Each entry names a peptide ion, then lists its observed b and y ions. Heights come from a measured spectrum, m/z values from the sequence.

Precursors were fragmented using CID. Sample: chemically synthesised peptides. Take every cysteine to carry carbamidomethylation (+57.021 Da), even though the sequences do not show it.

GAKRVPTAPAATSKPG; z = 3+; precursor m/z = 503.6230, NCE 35
173.0921 : 19 [y2]; 280.6556 : 8 [y6(2+)]; 355.7190 : 5 [b7(2+)]; 364.7005 : 21 [y8(2+)]; 388.2191 : 2 [y4]; 391.2376 : 10 [b8(2+)]; 439.7640 : 5 [b9(2+)]; 450.7429 : 5 [y10(2+)];
475.2825 : 11 [b10(2+)]; 489.2667 : 20 [y5]; 510.8011 : 2 [b11(2+)]; 560.3038 : 10 [y6]; 561.3250 : 12 [b12(2+)]; 604.8409 : 30 [b13(2+)]; 609.3831 : 4 [b6]; 631.3409 : 6 [y7];
668.8884 : 100 [b14(2+)]; 690.9016 : 5 [y14(2+)]; 728.3937 : 9 [y8]; 781.4679 : 8 [b8]; 1020.5949 : 2 [b11]

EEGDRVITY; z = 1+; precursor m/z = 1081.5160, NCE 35
587.2420 : 15 [b5]; 651.3824 : 100 [y5]; 686.3104 : 4 [b6]; 766.4094 : 2 [y6]; 799.3945 : 9 [b7]; 823.4308 : 93 [y7]; 900.4421 : 34 [b8]; 952.4734 : 59 [y8]

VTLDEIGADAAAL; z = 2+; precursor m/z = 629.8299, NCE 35
203.1390 : 16 [y2]; 274.1761 : 3 [y3]; 314.2074 : 6 [b3]; 345.2133 : 10 [y4]; 429.2344 : 10 [b4]; 460.2402 : 43 [y5]; 531.2773 : 13 [y6]; 558.2770 : 43 [b5];
588.2988 : 100 [y7]; 671.3610 : 89 [b6]; 701.3828 : 59 [y8]; 728.3825 : 11 [b7]; 799.4196 : 68 [b8]; 830.4254 : 11 [y9]; 914.4465 : 19 [b9]; 945.4524 : 8 [y10];
985.4836 : 17 [b10]; 1056.5208 : 65 [b11]; 1058.5364 : 3 [y11]; 1127.5579 : 57 [b12]

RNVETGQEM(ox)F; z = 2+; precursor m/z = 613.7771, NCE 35
271.1513 : 2 [b2]; 313.1216 : 21 [y2]; 370.2197 : 13 [b3]; 442.1642 : 12 [y3]; 457.7200 : 7 [b8(2+)]; 499.2623 : 45 [b4]; 531.2377 : 100 [b9(2+)]; 570.2228 : 4 [y4];
600.3100 : 28 [b5]; 627.2443 : 11 [y5]; 657.3315 : 7 [b6]; 728.2920 : 30 [y6]; 785.3900 : 33 [b7]; 857.3345 : 10 [y7]; 914.4326 : 31 [b8]; 956.4030 : 2 [y8];
1061.4680 : 7 [b9]

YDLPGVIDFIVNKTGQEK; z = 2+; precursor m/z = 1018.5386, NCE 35
461.2354 : 4 [y4]; 562.2831 : 7 [y5]; 645.3243 : 4 [b6]; 690.3781 : 5 [y6]; 696.3801 : 3 [y12(2+)]; 745.9143 : 2 [y13(2+)]; 758.4083 : 4 [b7]; 774.4250 : 4 [y14(2+)];
804.4210 : 14 [y7]; 822.9514 : 100 [y15(2+)]; 873.4352 : 5 [b8]; 879.4935 : 87 [y16(2+)]; 880.9645 : 2 [b16(2+)]; 903.4894 : 18 [y8]; 937.0069 : 3 [y17(2+)]; 945.4858 : 2 [b17(2+)];
1133.5878 : 4 [b10]; 1163.6418 : 27 [y10]; 1232.6561 : 2 [b11]; 1278.6688 : 25 [y11]; 1346.6991 : 1 [b12]; 1391.7529 : 28 [y12]; 1474.7941 : 1 [b13]; 1490.8213 : 2 [y13];
1547.8428 : 4 [y14]; 1575.8417 : 2 [b14]; 1644.8955 : 7 [y15]; 1760.9218 : 1 [b16]

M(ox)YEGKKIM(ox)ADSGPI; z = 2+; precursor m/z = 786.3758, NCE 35
229.1547 : 33 [y2]; 286.1761 : 6 [y3]; 311.1060 : 25 [b2]; 373.2082 : 35 [y4]; 440.1486 : 37 [b3]; 488.2351 : 12 [y5]; 497.1701 : 6 [b4]; 538.2944 : 2 [y10(2+)];
559.2722 : 25 [y6]; 566.8052 : 10 [y11(2+)]; 600.2754 : 100 [b10(2+)]; 625.2650 : 18 [b5]; 631.3265 : 27 [y12(2+)]; 643.7914 : 22 [b11(2+)]; 672.3021 : 43 [b12(2+)]; 706.3076 : 29 [y7];
712.8582 : 16 [y13(2+)]; 720.8285 : 39 [b13(2+)]; 753.3600 : 41 [b6]; 819.3917 : 12 [y8]; 866.4440 : 39 [b7]; 947.4866 : 37 [y9]; 1013.4794 : 31 [b8]; 1075.5817 : 8 [y10];
1084.5166 : 16 [b9]; 1132.6030 : 51 [y11]; 1199.5435 : 71 [b10]; 1261.6456 : 16 [y12]; 1286.5756 : 14 [b11]; 1343.5970 : 41 [b12]

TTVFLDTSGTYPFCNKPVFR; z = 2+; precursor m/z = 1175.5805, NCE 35
421.2558 : 2 [y3]; 449.2395 : 1 [b4]; 518.3085 : 45 [y4]; 562.3235 : 6 [b5]; 646.4035 : 8 [y5]; 664.3344 : 2 [y10(2+)]; 677.3505 : 7 [b6]; 714.8583 : 1 [y11(2+)];
743.3690 : 4 [y12(2+)]; 760.4464 : 11 [y6]; 778.3981 : 5 [b7]; 786.8850 : 2 [y13(2+)]; 837.4089 : 30 [y14(2+)]; 865.4302 : 1 [b8]; 894.9223 : 7 [y15(2+)]; 920.4771 : 16 [y7];
922.4517 : 5 [b9]; 951.4644 : 13 [y16(2+)]; 1023.4993 : 4 [b10]; 1024.9985 : 9 [y17(2+)]; 1067.5455 : 7 [y8]; 1074.5327 : 12 [y18(2+)]; 1088.5247 : 3 [b19(2+)]; 1125.0566 : 3 [y19(2+)];
1164.5983 : 100 [y9]; 1186.5626 : 2 [b11]; 1327.6616 : 33 [y10]; 1428.7092 : 13 [y11]; 1430.6838 : 7 [b13]; 1485.7307 : 32 [y12]; 1572.7628 : 16 [y13]; 1673.8104 : 21 [y14];
1788.8374 : 14 [y15]; 1832.8524 : 2 [b16]; 1901.9214 : 4 [y16]

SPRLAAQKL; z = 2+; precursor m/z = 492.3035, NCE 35
260.1969 : 15 [y2]; 298.6794 : 2 [b6(2+)]; 341.1932 : 3 [b3]; 362.7086 : 2 [b7(2+)]; 388.2554 : 1 [y3]; 400.2610 : 2 [y7(2+)]; 426.7561 : 9 [b8(2+)]; 448.7874 : 2 [y8(2+)];
454.2773 : 4 [b4]; 459.2926 : 4 [y4]; 525.3143 : 22 [b5]; 530.3297 : 1 [y5]; 596.3515 : 38 [b6]; 643.4138 : 2 [y6]; 724.4100 : 100 [b7]; 852.5050 : 4 [b8]

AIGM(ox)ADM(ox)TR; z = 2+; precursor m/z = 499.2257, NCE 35
175.1190 : 6 [y1]; 185.1284 : 13 [b2]; 242.1499 : 4 [b3]; 276.1666 : 9 [y2]; 378.6544 : 6 [y6(2+)]; 389.1853 : 16 [b4]; 407.1651 : 82 [y7(2+)]; 423.2020 : 9 [y3];
460.2224 : 16 [b5]; 463.7072 : 22 [y8(2+)]; 538.2290 : 22 [y4]; 575.2494 : 5 [b6]; 609.2661 : 41 [y5]; 722.2848 : 4 [b7]; 756.3015 : 7 [y6]; 813.3229 : 100 [y7];
823.3325 : 3 [b8]

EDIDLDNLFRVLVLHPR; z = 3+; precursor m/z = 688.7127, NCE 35
205.1190 : 3 [y3(2+)]; 245.0768 : 7 [b2]; 261.6610 : 21 [y4(2+)]; 272.1717 : 19 [y2]; 311.1952 : 7 [y5(2+)]; 358.1609 : 4 [b3]; 367.7372 : 4 [y6(2+)]; 409.2306 : 53 [y3];
417.2714 : 2 [y7(2+)]; 473.1878 : 4 [b4]; 495.3220 : 20 [y8(2+)]; 522.3147 : 83 [y4]; 568.8562 : 32 [y9(2+)]; 586.2719 : 9 [b5]; 616.3013 : 19 [b10(2+)]; 621.3831 : 100 [y5];
625.3983 : 9 [y10(2+)]; 665.8355 : 21 [b11(2+)]; 682.4197 : 51 [y11(2+)]; 701.2988 : 5 [b6]; 722.3776 : 21 [b12(2+)]; 734.4672 : 21 [y6]; 739.9332 : 81 [y12(2+)]; 771.9117 : 24 [b13(2+)];
796.4752 : 46 [y13(2+)]; 815.3417 : 2 [b7]; 828.4538 : 6 [b14(2+)]; 833.5356 : 9 [y7]; 853.9886 : 94 [y14(2+)]; 896.9832 : 30 [b15(2+)]; 910.5307 : 76 [y15(2+)]; 928.4258 : 4 [b8];
945.5096 : 1 [b16(2+)]; 968.0442 : 3 [y16(2+)]; 1075.4943 : 2 [b9]; 1231.5953 : 2 [b10]; 1330.6637 : 3 [b11]; 1443.7478 : 2 [b12]

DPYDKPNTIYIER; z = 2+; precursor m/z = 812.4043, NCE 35
376.1503 : 2 [b3]; 491.1772 : 3 [b4]; 567.3193 : 5 [y9(2+)]; 580.3090 : 2 [y4]; 619.2722 : 2 [b5]; 624.8328 : 3 [y10(2+)]; 706.3644 : 7 [y11(2+)]; 716.3250 : 1 [b6];
754.8908 : 100 [y12(2+)]; 794.4407 : 7 [y6]; 1005.5364 : 22 [y8]; 1133.6313 : 3 [y9]; 1248.6583 : 4 [y10]